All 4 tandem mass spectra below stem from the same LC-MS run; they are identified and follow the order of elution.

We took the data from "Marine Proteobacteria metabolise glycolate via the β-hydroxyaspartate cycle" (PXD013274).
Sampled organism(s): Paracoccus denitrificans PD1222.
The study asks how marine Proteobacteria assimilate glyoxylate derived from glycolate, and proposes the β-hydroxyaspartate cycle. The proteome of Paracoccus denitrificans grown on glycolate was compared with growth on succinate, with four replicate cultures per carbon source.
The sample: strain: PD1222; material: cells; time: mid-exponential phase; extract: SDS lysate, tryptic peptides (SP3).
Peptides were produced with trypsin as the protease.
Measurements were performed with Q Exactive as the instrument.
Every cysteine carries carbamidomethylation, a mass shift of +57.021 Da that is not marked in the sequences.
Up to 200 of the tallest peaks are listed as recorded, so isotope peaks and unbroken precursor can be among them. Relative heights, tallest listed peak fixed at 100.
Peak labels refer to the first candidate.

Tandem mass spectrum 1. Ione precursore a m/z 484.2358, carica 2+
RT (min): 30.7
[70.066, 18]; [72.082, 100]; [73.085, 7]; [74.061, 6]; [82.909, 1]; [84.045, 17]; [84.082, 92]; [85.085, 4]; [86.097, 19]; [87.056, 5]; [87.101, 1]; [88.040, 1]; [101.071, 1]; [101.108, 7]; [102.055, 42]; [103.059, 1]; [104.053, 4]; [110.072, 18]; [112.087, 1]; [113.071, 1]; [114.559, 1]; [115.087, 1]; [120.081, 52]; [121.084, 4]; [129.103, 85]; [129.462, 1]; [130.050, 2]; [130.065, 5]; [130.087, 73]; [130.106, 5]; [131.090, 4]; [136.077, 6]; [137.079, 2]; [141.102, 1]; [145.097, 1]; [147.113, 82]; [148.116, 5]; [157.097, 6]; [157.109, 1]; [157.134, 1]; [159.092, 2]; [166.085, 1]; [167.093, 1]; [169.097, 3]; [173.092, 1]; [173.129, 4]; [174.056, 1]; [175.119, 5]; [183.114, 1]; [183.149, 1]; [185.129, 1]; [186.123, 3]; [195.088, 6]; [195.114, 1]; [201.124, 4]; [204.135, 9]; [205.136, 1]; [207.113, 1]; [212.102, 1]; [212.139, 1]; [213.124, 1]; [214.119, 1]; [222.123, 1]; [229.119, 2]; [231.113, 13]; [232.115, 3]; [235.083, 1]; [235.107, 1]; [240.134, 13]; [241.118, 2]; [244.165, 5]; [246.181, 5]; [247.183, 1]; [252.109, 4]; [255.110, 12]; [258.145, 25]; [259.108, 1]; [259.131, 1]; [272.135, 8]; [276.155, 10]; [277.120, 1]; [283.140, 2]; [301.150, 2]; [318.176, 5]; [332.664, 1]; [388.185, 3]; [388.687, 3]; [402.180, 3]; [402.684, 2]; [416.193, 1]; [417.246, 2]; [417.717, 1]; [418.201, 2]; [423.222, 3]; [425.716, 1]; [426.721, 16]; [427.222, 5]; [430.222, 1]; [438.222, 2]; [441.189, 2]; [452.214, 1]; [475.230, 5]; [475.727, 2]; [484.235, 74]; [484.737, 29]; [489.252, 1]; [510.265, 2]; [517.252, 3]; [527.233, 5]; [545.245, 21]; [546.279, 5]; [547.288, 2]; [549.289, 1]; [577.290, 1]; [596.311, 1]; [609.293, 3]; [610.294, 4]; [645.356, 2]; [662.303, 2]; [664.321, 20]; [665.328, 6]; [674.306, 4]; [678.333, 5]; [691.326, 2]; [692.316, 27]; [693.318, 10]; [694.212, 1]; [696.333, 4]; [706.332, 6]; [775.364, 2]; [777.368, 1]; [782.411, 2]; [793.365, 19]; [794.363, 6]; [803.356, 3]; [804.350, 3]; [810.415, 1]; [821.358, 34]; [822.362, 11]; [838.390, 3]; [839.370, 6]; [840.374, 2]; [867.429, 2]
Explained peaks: y1+ = 147.113; y2+ = 276.155; y3+ = 423.222; y5+ = 696.333; y6++ = 426.721; b2+ = 272.135; b4+ = 545.245; b5+ = 692.316; b6+ = 821.358; y1-H2O+ = 129.103; y1-NH3+ = 130.087; y2-H2O+ = 258.145; y2-NH3+ = 259.131; y6-H2O++ = 417.717; b2-NH3+ = 255.110; b3-NH3+ = 441.189; b4-H2O+ = 527.233; b5-H2O+ = 674.306; b6-H2O+ = 803.356; b6-H2O++ = 402.180; a1+ = 88.040; a3+ = 430.222; a4+ = 517.252; a5+ = 664.321; a6+ = 793.365; prec-H2O++ = 475.230; prec++ = 484.235; int(RWSF) = 577.290; immonium E-H2O = 84.045; immonium K-NH3 = 84.082; immonium K = 101.108; immonium E = 102.055; immonium R-NH3 = 112.087; immonium F = 120.081; immonium W = 159.092; immonium K-NH3 M+1 = 85.085; immonium E M+1 = 103.059; immonium F M+1 = 121.084; y1-NH3+ M+1 = 131.090; y1+ M+1 = 148.116; b6-H2O++ M+1 = 402.684; y6++ M+1 = 427.222; prec-H2O++ M+1 = 475.727; prec++ M+1 = 484.737; a5+ M+1 = 665.328; b5+ M+1 = 693.318; a6+ M+1 = 794.363; b6+ M+1 = 822.362
Peptide call: DRWSFEK
P(correct): 0.99
Other contenders: none
Modifications: none; Calculated monoisotopic mass: 966.4559 Da; Precursor error: +1.2 ppm

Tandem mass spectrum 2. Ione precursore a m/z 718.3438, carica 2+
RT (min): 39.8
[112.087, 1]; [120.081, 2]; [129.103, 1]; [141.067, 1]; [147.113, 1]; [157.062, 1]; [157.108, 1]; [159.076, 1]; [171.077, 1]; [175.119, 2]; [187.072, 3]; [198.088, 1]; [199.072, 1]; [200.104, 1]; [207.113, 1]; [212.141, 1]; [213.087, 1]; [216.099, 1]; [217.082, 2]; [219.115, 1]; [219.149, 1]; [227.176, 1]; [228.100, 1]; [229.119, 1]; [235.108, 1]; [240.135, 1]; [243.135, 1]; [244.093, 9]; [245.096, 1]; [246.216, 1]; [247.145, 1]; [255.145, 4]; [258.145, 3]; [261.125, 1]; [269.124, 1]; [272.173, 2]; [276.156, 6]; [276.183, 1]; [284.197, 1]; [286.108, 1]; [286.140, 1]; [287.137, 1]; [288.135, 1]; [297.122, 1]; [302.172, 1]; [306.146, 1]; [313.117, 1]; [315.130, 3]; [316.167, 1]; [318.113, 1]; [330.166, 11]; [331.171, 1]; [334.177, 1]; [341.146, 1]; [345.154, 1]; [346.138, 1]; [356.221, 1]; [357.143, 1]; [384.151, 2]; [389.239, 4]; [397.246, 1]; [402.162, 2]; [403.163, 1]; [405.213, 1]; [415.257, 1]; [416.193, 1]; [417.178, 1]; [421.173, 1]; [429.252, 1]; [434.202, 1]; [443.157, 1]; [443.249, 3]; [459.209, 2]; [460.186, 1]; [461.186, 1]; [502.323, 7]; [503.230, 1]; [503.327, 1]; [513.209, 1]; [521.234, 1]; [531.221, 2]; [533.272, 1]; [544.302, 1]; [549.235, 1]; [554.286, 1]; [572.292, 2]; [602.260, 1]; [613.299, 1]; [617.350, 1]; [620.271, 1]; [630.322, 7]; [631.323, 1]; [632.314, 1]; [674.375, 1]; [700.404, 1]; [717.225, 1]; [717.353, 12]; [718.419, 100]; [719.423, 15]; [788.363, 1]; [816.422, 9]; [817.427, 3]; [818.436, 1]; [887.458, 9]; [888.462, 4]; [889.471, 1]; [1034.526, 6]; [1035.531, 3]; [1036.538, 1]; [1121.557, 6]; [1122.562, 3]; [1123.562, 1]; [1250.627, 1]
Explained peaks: y1+ = 175.119; y3+ = 405.213; y5+ = 533.272; y6+ = 630.322; y8+ = 816.422; y9+ = 887.458; y10+ = 1034.526; y11+ = 1121.557; b2+ = 187.072; b3+ = 244.093; b4+ = 315.130; b5+ = 402.162; b6+ = 549.235; b7+ = 620.271; y1-H2O+ = 157.108; y2-NH3+ = 287.137; y6-NH3+ = 613.299; b4-H2O+ = 297.122; b5-H2O+ = 384.151; b6-H2O+ = 531.221; b7-H2O+ = 602.260; b9-H2O+ = 788.363; a2+ = 159.076; a3+ = 216.099; a6+ = 521.234; int(AGA) = 200.104; int(SF-CO) = 207.113; int(FA) = 219.115; int(SF) = 235.108; int(AVS-H2O) = 240.135; int(AVS) = 258.145; int(ASF-H2O) = 288.135; int(ASF) = 306.146; immonium R-NH3 = 112.087; immonium F = 120.081; b3+ M+1 = 245.096; b5+ M+1 = 403.163; y6+ M+1 = 631.323; y8+ M+1 = 817.427; y8+ M+2 = 818.436; y9+ M+1 = 888.462; y9+ M+2 = 889.471; y10+ M+1 = 1035.531; y10+ M+2 = 1036.538; y11+ M+1 = 1122.562; y11+ M+2 = 1123.562
Peptide call: DAGASFAVSPGATER
P(correct): 0.99
Other contenders: none
Modifications: none; Calculated monoisotopic mass: 1434.6739 Da; Precursor error: -0.6 ppm

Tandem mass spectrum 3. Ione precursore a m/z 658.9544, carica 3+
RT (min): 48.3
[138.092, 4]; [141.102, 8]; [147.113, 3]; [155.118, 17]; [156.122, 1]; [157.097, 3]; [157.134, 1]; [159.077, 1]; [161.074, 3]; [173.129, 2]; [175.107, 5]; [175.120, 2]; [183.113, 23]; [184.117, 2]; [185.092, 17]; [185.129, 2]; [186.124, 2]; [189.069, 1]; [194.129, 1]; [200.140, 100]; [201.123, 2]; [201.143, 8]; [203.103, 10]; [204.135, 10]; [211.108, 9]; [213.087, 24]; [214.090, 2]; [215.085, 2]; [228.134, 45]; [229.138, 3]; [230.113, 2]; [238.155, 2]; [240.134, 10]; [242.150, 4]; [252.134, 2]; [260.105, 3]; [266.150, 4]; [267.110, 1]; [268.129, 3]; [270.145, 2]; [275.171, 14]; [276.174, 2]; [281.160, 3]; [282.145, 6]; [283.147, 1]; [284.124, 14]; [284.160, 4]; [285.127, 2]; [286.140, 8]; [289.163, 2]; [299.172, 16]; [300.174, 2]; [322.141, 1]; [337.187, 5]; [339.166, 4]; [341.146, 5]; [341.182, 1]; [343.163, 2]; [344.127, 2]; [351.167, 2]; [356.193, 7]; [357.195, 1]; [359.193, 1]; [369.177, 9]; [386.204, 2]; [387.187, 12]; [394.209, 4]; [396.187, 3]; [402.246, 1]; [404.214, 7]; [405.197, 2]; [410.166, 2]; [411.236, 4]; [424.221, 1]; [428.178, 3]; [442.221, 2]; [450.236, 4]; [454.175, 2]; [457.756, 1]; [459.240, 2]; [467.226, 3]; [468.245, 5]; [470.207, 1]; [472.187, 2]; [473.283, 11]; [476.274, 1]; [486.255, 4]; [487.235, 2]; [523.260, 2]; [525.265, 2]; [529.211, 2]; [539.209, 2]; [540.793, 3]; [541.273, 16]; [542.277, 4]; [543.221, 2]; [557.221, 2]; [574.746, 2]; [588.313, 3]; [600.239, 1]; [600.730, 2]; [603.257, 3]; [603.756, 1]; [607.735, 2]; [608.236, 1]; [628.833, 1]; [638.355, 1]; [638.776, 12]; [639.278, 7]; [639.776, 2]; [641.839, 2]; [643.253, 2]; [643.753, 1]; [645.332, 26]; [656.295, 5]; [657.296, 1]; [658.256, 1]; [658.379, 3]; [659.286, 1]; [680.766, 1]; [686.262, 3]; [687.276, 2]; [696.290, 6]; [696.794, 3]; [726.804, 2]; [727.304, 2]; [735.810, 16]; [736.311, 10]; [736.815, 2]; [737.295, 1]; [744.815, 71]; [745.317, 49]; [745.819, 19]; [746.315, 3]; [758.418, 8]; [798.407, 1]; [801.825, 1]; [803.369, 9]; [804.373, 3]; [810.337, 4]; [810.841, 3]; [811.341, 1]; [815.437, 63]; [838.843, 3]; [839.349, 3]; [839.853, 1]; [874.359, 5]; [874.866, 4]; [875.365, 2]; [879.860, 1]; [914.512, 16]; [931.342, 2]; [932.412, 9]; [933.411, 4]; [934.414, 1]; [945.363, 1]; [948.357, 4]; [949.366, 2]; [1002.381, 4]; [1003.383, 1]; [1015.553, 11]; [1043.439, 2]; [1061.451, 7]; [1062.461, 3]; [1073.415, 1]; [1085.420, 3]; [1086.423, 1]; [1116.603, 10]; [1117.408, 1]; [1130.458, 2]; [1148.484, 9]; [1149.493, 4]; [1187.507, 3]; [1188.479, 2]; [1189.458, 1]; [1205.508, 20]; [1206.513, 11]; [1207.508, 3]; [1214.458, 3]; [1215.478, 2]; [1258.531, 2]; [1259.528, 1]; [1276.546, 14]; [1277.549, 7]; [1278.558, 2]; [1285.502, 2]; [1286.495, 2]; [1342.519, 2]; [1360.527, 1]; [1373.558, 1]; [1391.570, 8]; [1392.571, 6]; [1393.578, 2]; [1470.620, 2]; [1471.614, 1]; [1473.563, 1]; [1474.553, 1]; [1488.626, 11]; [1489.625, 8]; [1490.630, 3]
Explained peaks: y1+ = 147.113; y2+ = 204.135; y3+ = 275.171; y3++ = 138.092; y4+ = 404.214; y5+ = 541.273; y6+ = 656.295; y7+ = 803.369; y8+ = 932.412; y9+ = 1061.451; y10+ = 1148.484; y10++ = 574.746; y11+ = 1205.508; y11++ = 603.257; y12+ = 1276.546; y12++ = 638.776; y13+ = 1391.570; y13++ = 696.290; y14+ = 1488.626; y14++ = 744.815; y15++ = 810.337; y16++ = 838.843; y17++ = 874.359; b2+ = 228.134; b3+ = 299.172; b4+ = 356.193; b5+ = 487.235; b11+ = 1043.439; y2-H2O+ = 186.124; y4-H2O+ = 386.204; y4-NH3+ = 387.187; y5-H2O+ = 523.260; y11-H2O+ = 1187.507; y11-NH3+ = 1188.479; y12-H2O+ = 1258.531; y13-H2O+ = 1373.558; y14-H2O+ = 1470.620; y14-H2O++ = 735.810; y15-NH3++ = 801.825; b2-NH3+ = 211.108; b3-H2O+ = 281.160; b3-NH3+ = 282.145; b4-NH3+ = 339.166; b5-NH3+ = 470.207; a2+ = 200.140; a5+ = 459.240; int(LA-CO) = 157.134; int(GM-CO) = 161.074; int(PD-CO) = 185.092; int(LA) = 185.129; int(GM) = 189.069; int(PD) = 213.087; int(LAG) = 242.150; int(AGM) = 260.105; int(HE) = 267.110; int(PDA) = 284.124; int(PDAG) = 341.146; int(MPD) = 344.127; int(PDAGS) = 428.178; int(PDAGSE) = 557.221; a2+ M+1 = 201.143; int(PD) M+1 = 214.090; b2+ M+1 = 229.138; y3+ M+1 = 276.174; b3-NH3+ M+1 = 283.147; int(PDA) M+1 = 285.127; b3+ M+1 = 300.174; b4+ M+1 = 357.195; y5+ M+1 = 542.277; y11++ M+1 = 603.756; y12++ M+1 = 639.278; y12++ M+2 = 639.776; y6+ M+1 = 657.296; y13++ M+1 = 696.794; y14-H2O++ M+1 = 736.311; y14-H2O++ M+2 = 736.815; y14++ M+1 = 745.317; y14++ M+2 = 745.819; y14++ M+3 = 746.315; y7+ M+1 = 804.373; y15++ M+1 = 810.841; y15++ M+2 = 811.341; y16++ M+1 = 839.349; y16++ M+2 = 839.853; y17++ M+1 = 874.866; y17++ M+2 = 875.365; y8+ M+1 = 933.411; y8+ M+2 = 934.414; y9+ M+1 = 1062.461; y10+ M+1 = 1149.493; y11+ M+1 = 1206.513; y11+ M+2 = 1207.508; y12-H2O+ M+1 = 1259.528; y12+ M+1 = 1277.549; y12+ M+2 = 1278.558; y13+ M+1 = 1392.571; y13+ M+2 = 1393.578; y14-H2O+ M+1 = 1471.614; y14+ M+1 = 1489.625; y14+ M+2 = 1490.630
Peptide call: NLAGMPDAGSEEFDHEAGK
P(correct): 0.99
Other contenders: none
Modifications: none; Calculated monoisotopic mass: 1973.8425 Da; Precursor error: -0.6 ppm

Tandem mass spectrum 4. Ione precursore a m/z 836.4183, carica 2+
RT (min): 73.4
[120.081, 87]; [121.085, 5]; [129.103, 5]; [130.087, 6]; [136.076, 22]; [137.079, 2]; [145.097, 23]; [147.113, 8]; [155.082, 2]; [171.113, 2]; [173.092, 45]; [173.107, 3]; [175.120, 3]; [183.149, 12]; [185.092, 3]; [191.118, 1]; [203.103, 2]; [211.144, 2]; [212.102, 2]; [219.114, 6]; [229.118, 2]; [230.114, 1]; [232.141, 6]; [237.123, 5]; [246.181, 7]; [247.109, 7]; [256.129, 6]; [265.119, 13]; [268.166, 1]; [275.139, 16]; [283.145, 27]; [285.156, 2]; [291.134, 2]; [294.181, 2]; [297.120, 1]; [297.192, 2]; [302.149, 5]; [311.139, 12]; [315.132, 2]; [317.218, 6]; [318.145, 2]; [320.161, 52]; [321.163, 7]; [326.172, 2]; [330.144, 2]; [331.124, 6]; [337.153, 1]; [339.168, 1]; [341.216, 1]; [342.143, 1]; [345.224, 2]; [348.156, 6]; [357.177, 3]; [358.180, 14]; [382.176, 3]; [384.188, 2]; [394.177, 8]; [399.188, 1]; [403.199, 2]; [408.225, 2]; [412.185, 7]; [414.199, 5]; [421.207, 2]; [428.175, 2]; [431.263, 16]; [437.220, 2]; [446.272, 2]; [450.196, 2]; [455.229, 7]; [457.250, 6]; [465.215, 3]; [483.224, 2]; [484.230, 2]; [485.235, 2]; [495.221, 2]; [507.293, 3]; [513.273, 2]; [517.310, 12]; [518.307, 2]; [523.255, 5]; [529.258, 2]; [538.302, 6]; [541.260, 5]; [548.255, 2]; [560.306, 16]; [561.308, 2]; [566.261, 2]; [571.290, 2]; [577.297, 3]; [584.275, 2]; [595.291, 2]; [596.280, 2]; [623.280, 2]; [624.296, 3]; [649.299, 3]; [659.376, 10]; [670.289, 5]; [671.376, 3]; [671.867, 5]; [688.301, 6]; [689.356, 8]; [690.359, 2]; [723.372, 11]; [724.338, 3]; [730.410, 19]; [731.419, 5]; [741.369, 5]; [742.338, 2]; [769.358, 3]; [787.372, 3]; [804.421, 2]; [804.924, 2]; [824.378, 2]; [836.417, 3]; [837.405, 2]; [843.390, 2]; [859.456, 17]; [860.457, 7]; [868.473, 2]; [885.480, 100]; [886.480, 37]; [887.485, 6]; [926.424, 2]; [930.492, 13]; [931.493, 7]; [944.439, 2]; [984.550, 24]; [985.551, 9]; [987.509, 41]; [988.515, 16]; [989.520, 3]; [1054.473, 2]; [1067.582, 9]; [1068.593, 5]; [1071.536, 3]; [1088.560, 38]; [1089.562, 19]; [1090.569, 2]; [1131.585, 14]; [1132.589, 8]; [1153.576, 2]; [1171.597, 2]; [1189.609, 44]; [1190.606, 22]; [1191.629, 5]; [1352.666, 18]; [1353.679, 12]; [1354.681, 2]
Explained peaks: y1+ = 147.113; y2+ = 246.181; y3+ = 317.218; y4+ = 431.263; y5+ = 560.306; y6+ = 659.376; y7+ = 730.410; y8+ = 859.456; y9+ = 930.492; y10+ = 987.509; y11+ = 1088.560; y12+ = 1189.609; y13+ = 1352.666; b2+ = 173.092; b3+ = 320.161; b4+ = 483.224; b5+ = 584.275; b7+ = 742.338; y1-H2O+ = 129.103; y1-NH3+ = 130.087; y11-NH3+ = 1071.536; y12-H2O+ = 1171.597; y14-H2O++ = 741.369; b2-H2O+ = 155.082; b3-H2O+ = 302.149; b4-H2O+ = 465.215; b5-H2O+ = 566.261; b7-H2O+ = 724.338; a2+ = 145.097; a4+ = 455.229; prec++ = 836.417; int(AV) = 171.113; int(TT-H2O) = 185.092; int(AF-CO) = 191.118; int(TT) = 203.103; int(TGA-H2O) = 212.102; int(AF) = 219.114; int(VE) = 229.118; int(TGA) = 230.114; int(YT-CO) = 237.123; int(YT-H2O) = 247.109; int(YT) = 265.119; int(FY-CO) = 283.145; int(NAV) = 285.156; int(ENA-H2O) = 297.120; int(FY) = 311.139; int(ENA) = 315.132; int(AFY) = 382.176; int(FYT-H2O) = 394.177; int(FYT) = 412.185; int(AVEN) = 414.199; immonium F = 120.081; immonium Y = 136.076; immonium F M+1 = 121.085; immonium Y M+1 = 137.079; b3+ M+1 = 321.163; y5+ M+1 = 561.308; y7+ M+1 = 731.419; y8+ M+1 = 860.457; y9+ M+1 = 931.493; y10+ M+1 = 988.515; y10+ M+2 = 989.520; y11+ M+1 = 1089.562; y11+ M+2 = 1090.569; y12+ M+1 = 1190.606; y13+ M+1 = 1353.679; y13+ M+2 = 1354.681
Peptide call: TAFYTTGAEAVENAVK
P(correct): 0.99
Other contenders: none
Modifications: none; Calculated monoisotopic mass: 1670.8152 Da; Precursor error: +4.1 ppm
Probably mixed in: DTGGPIM(+15.99)VPVGDATLGR (2+, m/z 836.42): y1+ = 175.120; y2+ = 232.141; b4+ = 331.124; y3+ = 345.224; y4+ = 446.272; y5+ = 517.310; b6+ = 541.260; b7+ = 688.301; y7+ = 689.356; b8+ = 787.372; y9+ = 885.480; y10+ = 984.550; y11+ = 1131.585